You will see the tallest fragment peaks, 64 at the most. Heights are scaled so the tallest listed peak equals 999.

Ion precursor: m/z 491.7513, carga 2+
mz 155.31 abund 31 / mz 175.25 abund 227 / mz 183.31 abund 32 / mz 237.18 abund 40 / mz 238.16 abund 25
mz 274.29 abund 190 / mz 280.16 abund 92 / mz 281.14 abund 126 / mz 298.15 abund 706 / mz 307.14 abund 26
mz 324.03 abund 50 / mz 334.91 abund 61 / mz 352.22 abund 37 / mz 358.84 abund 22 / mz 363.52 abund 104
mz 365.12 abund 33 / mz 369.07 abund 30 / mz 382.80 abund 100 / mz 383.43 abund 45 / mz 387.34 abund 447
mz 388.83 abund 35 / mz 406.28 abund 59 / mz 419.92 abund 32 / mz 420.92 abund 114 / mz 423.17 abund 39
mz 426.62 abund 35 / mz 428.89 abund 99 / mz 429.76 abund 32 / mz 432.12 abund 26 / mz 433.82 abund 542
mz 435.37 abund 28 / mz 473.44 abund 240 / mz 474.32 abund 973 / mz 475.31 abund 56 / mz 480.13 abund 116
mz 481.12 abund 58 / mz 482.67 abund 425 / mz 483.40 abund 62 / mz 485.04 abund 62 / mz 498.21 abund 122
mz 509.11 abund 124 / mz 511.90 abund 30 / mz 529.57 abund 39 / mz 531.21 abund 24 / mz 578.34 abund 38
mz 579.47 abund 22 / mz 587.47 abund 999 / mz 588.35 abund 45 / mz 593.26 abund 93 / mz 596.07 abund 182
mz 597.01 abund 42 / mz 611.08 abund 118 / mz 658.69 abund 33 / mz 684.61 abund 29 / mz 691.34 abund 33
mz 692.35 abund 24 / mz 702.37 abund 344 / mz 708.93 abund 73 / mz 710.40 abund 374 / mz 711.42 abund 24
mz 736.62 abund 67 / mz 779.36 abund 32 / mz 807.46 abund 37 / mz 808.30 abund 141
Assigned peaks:
175.25: y1
183.31: b2-98
274.29: y2
281.14: b2
298.15: b3-98
387.34: y3
474.32: y4
475.31: y4 iso1
482.67: precursor-18^2+
498.21: b5-98
509.11: b4
578.34: b5-18
587.47: y5
588.35: y5 iso1
596.07: b5
597.01: b5 iso1
691.34: b6-18
702.37: y6
710.40: b7-98
711.42: b7-98 iso1
808.30: b7
Peptide call: S(+79.97)LDLSLVR
How sure: 0.99
Formula: C39H72N11O16P | Mass error: -1.6 ppm | Bond coverage: 6 of 7 | Observed mass: 981.488 Da

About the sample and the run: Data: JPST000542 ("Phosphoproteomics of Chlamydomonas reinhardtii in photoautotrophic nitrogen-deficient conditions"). Protease for the digest: trypsin. MS instrument: LTQ Orbitrap. Fragment tolerance: 0.5 m/z.